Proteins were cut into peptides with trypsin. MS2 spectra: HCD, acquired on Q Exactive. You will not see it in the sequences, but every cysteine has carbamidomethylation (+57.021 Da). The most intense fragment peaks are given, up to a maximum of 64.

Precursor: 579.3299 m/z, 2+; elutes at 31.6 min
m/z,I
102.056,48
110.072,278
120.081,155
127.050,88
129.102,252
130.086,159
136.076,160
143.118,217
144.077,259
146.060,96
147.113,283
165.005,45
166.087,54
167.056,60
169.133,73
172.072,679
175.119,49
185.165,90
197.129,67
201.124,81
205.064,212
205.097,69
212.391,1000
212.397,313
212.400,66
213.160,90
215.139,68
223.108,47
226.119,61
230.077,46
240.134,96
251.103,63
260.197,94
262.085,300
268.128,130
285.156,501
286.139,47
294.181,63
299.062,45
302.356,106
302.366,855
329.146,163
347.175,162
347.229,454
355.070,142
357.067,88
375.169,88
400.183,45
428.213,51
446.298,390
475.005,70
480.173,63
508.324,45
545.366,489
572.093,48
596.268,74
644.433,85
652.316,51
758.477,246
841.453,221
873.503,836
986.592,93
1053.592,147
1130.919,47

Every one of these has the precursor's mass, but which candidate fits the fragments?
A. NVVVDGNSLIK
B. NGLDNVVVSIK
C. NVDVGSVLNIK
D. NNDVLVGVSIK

NGLDNVVVSIK, listed as B. Matched b and y ions: 2 for A, 12 for B, 4 for C and 4 for D.

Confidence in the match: 99%
Annotation: 129.102 (y1-H2O); 130.086 (y1-NH3); 144.077 (a2); 147.113 (y1); 172.072 (b2); 201.124 (internal SI); 230.077 (internal DN); 260.197 (y2); 268.128 (b3-NH3); 285.156 (b3); 286.139 (internal GLD); 329.146 (internal DNV); 347.229 (y3); 400.183 (b4); 428.213 (internal DNVV); 446.298 (y4); 545.366 (y5); 596.268 (b6-NH3); 644.433 (y6); 758.477 (y7); 873.503 (y8); 986.592 (y9)